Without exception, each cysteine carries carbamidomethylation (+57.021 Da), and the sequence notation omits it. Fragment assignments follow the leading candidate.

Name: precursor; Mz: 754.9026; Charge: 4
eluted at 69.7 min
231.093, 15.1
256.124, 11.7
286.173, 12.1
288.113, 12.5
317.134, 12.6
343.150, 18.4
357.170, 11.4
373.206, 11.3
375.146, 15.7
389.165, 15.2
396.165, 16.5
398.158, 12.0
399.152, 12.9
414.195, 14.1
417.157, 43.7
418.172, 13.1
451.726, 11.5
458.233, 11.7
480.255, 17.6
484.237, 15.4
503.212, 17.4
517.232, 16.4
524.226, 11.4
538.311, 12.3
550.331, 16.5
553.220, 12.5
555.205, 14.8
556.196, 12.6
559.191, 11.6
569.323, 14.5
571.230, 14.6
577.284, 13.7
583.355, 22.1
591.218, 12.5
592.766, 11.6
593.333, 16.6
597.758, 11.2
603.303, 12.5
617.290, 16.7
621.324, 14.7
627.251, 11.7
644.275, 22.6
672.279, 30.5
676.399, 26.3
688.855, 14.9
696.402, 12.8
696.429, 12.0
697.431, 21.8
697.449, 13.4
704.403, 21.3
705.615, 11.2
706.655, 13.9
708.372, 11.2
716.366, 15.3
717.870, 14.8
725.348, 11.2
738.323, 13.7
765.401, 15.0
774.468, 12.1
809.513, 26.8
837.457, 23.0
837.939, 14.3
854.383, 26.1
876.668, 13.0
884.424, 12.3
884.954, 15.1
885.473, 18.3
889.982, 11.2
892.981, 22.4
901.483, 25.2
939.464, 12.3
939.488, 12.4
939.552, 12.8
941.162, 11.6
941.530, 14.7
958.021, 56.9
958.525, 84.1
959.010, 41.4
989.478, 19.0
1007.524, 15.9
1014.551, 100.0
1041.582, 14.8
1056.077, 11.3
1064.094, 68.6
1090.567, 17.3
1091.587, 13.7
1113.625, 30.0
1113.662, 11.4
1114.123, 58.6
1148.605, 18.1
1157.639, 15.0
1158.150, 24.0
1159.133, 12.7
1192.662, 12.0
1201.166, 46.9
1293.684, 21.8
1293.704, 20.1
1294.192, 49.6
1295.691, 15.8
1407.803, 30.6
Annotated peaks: 583.36 is y5 | 696.43 is y6 | 809.51 is y7 | 1407.80 is y12 | 704.40 is y12(2+) | 837.46 is y14(2+) | 901.48 is y15(2+) | 958.02 is y16(2+) | 1014.55 is y17(2+) | 1064.09 is y18(2+) | 1113.63 is y19(2+) | 1293.70 is y23(2+) | 939.49 is y25(3+) | 989.48 is b10 | 892.98 is y15-17(2+) | 286.17 is SVV internal | 373.21 is SSVV internal | 417.16 is TEGE internal | 958.53 is y16(2+) M+1 | 1114.12 is y19(2+) M+1
Proposed sequence: TVTEGESSVVLLQEHPCLVELLSHVLK (90%)
Modifications: only the fixed ones | Calculated mass: 3015.5951 Da | Precursor mass error: -4.6 ppm | Intensity explained: 35% | Cleavages seen: 12 of 26 | Observed mass: 3015.581 Da | Order not fixed by the main ion series: T1-V2, T3-E4, G5-S8, E14-H15, P16-E20, S23-K27

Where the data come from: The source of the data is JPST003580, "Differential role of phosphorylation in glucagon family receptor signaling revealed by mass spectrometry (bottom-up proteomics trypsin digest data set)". The sample originates from Homo sapiens. Sample conditions: strain: FreeStyle 293-F; material: cells; treatment: vehicle (DMSO); time: 10 min. Proteins were digested with trypsin.